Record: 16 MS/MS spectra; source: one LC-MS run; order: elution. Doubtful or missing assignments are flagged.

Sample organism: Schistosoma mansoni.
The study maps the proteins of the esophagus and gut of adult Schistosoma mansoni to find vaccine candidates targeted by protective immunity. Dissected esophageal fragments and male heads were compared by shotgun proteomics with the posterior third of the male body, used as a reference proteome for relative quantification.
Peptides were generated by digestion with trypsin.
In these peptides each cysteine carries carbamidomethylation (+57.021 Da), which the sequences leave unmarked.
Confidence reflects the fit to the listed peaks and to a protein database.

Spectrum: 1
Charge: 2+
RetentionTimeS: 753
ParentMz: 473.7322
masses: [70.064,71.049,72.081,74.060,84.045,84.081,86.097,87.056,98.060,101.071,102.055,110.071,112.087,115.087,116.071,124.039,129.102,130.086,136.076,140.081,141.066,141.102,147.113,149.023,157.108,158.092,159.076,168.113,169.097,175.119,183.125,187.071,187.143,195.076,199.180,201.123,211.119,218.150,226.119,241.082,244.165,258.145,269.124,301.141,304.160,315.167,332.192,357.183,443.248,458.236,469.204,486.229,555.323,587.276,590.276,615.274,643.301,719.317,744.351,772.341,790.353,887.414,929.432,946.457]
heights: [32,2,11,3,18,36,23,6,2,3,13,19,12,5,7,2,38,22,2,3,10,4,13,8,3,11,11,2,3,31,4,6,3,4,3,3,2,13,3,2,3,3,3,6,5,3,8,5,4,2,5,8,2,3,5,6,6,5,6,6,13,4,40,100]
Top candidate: READEQAK (confidence 0.30); alternatively KDAEEQAR (confidence 0.15)
Assignments (top candidate): y1 147.113, y2 218.150, y5 590.276, y7 790.353, b3 357.183, y1-H2O 129.102, y1-NH3 130.086, y2-NH3 201.123, y6-H2O 643.301, y7-H2O 772.341, b2-NH3 269.124, prec 946.457, imm. E-H2O 84.045, imm. K-NH3 84.081, imm. Q 101.071, imm. E 102.055, imm. R-NH3 112.087

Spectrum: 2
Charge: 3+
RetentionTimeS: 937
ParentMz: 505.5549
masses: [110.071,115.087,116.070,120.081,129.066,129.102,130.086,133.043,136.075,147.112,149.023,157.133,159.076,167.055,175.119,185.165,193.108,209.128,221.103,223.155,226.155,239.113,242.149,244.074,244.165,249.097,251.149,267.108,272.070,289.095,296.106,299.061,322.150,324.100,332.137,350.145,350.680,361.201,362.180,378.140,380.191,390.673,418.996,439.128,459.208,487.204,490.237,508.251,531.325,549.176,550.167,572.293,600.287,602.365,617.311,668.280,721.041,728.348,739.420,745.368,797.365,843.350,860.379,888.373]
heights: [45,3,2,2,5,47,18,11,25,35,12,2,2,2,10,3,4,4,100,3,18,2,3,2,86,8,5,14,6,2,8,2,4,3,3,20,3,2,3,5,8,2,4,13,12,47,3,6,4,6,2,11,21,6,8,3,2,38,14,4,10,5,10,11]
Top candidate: unassigned

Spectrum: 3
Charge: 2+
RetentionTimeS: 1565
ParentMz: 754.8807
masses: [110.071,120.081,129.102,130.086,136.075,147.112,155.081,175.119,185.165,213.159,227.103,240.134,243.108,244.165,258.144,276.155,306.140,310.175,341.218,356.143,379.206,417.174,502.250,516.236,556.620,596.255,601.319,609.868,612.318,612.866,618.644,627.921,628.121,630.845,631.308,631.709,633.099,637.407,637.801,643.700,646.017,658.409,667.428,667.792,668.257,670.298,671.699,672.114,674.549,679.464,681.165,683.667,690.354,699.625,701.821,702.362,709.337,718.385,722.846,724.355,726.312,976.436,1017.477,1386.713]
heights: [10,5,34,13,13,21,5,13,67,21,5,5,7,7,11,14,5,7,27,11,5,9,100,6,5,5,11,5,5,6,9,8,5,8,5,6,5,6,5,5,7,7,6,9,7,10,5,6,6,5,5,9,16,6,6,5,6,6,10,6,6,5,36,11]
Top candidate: unknown

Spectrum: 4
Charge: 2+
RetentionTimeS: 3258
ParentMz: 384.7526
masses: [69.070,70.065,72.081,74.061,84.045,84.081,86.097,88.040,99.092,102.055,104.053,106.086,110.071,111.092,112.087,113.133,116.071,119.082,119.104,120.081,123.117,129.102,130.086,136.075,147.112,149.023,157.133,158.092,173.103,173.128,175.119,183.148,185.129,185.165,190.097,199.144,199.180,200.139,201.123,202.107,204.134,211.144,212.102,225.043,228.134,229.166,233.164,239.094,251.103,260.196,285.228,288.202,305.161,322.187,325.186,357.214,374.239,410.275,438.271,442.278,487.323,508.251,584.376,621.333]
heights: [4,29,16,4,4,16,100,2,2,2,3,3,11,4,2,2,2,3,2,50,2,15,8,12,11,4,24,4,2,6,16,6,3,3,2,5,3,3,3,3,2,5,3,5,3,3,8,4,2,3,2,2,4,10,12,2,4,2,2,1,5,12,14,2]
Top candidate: AIPLNLK (confidence 0.75)
Assignments: y1 147.112, y2 260.196, y3 374.239, y4 487.323, y5 584.376, b2 185.129, y1-H2O 129.102, y1-NH3 130.086, y3-NH3 357.214, a2 157.133, internal PLN 325.186, internal IPLN 438.271, imm. P 70.065, imm. K-NH3 84.081, imm. L/I 86.097

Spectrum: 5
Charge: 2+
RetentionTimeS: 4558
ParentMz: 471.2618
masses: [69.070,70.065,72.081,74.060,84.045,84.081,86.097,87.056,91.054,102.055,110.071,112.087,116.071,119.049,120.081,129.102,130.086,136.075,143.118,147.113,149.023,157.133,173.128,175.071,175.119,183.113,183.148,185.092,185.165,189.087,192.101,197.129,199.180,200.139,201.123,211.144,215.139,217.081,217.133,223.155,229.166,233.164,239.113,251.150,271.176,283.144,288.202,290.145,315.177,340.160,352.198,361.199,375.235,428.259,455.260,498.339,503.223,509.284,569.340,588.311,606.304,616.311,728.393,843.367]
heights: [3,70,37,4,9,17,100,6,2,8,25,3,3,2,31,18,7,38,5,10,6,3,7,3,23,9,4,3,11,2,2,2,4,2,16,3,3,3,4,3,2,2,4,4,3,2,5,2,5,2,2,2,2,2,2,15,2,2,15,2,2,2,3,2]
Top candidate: unassigned

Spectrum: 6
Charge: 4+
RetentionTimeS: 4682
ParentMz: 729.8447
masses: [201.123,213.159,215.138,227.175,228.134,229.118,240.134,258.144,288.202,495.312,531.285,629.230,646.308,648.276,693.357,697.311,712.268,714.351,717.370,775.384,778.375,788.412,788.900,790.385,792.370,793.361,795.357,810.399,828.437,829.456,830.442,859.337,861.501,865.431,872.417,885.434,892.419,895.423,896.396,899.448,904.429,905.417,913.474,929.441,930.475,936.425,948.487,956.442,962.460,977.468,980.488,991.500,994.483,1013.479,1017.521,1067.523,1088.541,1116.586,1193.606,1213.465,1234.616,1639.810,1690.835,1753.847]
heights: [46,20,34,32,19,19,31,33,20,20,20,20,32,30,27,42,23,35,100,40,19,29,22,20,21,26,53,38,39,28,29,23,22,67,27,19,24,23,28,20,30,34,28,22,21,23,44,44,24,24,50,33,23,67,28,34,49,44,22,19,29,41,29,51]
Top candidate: RRGEM[Oxidation]PPHIFSISDNAYHNM[Oxidation]LQDR (confidence 0.40)
Assignments: y4 531.285, y6 792.370, y7 929.441, b5 646.308, b8 977.468, b14 1639.810, b15 1753.847, b17^2 994.483, y7-CH4SO 865.431, b8-CH4SO 913.474, b16-NH3^2 904.429

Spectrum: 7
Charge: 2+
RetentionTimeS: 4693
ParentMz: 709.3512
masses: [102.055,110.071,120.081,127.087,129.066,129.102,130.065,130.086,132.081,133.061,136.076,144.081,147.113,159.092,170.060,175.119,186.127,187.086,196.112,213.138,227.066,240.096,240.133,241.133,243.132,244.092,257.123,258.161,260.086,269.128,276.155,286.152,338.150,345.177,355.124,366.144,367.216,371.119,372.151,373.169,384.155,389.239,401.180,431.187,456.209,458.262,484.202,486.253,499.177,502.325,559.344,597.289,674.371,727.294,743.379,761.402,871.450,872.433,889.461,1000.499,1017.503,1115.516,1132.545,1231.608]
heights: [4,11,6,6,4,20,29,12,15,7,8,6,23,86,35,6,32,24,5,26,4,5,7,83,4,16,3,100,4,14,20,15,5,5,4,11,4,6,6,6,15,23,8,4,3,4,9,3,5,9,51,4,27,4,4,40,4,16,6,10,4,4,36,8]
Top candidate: not identified

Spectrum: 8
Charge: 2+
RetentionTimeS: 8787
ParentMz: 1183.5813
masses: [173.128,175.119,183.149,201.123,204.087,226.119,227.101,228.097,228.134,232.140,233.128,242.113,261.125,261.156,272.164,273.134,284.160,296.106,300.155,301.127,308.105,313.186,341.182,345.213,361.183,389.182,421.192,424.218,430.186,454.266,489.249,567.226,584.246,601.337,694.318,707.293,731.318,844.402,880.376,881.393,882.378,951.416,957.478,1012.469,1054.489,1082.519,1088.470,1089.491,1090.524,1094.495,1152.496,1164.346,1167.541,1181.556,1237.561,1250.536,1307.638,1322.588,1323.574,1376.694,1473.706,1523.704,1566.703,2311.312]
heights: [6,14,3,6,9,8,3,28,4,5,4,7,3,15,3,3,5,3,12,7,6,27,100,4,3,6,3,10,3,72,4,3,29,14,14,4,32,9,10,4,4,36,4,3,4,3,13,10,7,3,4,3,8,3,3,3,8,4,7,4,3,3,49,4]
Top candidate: no reliable match

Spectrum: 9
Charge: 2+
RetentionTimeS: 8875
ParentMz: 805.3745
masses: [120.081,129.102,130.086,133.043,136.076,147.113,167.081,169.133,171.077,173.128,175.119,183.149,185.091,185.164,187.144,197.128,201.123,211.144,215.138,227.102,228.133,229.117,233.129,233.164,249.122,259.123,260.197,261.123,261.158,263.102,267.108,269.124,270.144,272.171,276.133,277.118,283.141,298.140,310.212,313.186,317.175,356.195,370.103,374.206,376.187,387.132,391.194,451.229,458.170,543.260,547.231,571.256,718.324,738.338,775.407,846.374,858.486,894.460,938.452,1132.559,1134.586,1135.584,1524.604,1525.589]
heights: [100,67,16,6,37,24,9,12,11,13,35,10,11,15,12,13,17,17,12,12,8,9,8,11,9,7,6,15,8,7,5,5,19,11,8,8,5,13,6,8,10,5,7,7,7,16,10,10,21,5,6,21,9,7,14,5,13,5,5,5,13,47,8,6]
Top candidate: none found

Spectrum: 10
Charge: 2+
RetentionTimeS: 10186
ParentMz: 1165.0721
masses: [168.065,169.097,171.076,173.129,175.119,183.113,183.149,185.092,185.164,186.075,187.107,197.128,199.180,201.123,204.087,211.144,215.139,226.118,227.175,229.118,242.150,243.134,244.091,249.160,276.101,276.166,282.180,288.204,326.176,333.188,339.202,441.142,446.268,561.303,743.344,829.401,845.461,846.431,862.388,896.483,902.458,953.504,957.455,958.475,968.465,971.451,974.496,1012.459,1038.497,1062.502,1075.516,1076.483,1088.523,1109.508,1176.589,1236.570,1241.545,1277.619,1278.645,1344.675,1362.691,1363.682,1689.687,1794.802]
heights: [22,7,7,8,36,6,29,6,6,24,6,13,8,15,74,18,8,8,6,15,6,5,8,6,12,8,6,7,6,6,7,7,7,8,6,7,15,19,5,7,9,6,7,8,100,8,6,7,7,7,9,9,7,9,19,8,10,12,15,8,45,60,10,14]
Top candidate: unidentified

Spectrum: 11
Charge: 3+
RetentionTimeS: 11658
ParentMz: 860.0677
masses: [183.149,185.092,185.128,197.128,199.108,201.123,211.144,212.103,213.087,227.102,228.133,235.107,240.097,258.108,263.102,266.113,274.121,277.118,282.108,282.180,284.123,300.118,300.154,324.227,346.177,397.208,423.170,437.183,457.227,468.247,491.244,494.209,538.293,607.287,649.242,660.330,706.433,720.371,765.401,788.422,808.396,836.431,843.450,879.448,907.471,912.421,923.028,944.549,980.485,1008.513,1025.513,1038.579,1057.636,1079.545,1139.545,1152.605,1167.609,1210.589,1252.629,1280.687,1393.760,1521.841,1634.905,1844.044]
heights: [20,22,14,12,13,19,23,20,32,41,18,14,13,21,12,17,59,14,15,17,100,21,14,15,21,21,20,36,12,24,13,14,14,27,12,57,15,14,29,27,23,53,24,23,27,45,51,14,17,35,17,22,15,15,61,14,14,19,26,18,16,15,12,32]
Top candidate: unassigned

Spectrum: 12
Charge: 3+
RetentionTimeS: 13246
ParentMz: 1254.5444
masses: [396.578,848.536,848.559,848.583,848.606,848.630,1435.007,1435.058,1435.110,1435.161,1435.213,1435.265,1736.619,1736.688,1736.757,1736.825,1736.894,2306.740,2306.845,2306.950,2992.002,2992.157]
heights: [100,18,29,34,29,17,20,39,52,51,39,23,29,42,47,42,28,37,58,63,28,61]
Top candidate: no confident match

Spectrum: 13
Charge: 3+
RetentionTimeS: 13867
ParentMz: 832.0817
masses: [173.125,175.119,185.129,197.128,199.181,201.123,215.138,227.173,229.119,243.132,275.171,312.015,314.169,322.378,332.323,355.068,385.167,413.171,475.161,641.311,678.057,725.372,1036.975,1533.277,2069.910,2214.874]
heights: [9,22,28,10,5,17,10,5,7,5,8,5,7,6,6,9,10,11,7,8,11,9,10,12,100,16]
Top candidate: unknown

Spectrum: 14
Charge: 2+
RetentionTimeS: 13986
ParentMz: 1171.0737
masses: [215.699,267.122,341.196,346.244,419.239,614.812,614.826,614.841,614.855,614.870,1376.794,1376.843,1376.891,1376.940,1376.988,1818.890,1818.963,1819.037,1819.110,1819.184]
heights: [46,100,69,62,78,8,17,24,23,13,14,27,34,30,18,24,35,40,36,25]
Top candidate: unidentified

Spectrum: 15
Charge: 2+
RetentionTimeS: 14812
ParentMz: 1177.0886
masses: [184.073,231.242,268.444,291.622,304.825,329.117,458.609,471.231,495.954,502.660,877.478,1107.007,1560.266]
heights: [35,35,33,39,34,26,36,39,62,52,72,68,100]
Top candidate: none found

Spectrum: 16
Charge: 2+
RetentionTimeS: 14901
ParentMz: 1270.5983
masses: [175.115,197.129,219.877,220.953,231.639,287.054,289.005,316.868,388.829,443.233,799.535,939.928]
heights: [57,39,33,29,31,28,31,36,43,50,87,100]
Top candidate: none found